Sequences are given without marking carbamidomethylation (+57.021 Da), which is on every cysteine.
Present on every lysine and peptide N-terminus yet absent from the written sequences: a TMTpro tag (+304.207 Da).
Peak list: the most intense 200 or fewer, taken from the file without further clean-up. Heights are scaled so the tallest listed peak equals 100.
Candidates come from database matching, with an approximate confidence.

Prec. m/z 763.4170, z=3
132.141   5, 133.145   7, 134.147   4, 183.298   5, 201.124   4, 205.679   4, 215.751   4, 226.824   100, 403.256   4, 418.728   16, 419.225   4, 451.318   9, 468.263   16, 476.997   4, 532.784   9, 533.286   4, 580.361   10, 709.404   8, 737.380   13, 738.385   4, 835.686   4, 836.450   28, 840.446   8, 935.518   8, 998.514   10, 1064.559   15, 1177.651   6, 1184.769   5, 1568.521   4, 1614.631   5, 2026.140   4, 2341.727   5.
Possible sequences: {"SVMDVVELISAMEEK": 0.99}
Elemental formula: C87[13C]14H172N18[15N]4O32S2
Calculated mass: 2287.2301 Da
Error: -0.4 ppm
Matched intensity: 40%
Bond coverage: 10 of 14
Assigned peaks: 132.141 reporter | 133.145 reporter | 134.147 reporter | 451.318 y1 | 580.361 y2 | 709.404 y3 | 737.380 b4 | 738.385 b4+i | 836.450 b5 | 840.446 y4 | 935.518 b6 | 998.514 y6 | 1064.559 b7 | 1177.651 b8

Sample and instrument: Proteolytic enzyme: trypsin. Instrument used: Orbitrap Fusion Lumos.